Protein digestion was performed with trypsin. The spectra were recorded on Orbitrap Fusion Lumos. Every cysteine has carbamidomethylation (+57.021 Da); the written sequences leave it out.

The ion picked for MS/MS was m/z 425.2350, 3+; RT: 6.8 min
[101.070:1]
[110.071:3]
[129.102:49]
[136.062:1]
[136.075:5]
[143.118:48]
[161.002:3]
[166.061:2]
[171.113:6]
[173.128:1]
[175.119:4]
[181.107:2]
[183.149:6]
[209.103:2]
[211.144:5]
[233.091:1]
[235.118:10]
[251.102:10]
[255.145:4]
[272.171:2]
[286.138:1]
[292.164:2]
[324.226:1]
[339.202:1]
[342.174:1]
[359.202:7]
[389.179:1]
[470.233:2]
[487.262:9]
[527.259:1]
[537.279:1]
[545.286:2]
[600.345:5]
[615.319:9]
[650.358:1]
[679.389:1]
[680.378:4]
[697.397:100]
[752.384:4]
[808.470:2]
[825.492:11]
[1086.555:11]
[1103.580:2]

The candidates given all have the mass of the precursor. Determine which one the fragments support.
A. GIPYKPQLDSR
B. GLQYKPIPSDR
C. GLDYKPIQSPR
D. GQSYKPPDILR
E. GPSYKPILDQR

Candidate C. b and y ion matches: 3 for A, 3 for B, 10 for C, 1 for D and 1 for E.

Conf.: firm, 99%
Fragment assignments:
175.119 → y1
272.171 → y2
359.202 → y3
487.262 → y4
600.345 → y5
697.397 → y6
825.492 → y7
1103.580 → y9
171.113 → b2
286.138 → b3
255.145 → y2-NH3
342.174 → y3-NH3
470.233 → y4-NH3
292.164 → y5-NH3(2+)
679.389 → y6-H2O
808.470 → y7-NH3
1086.555 → y9-NH3
143.118 → a2
183.149 → internal PI-CO
211.144 → internal PI
339.202 → internal PIQ
101.070 → imm. Q
136.075 → imm. Y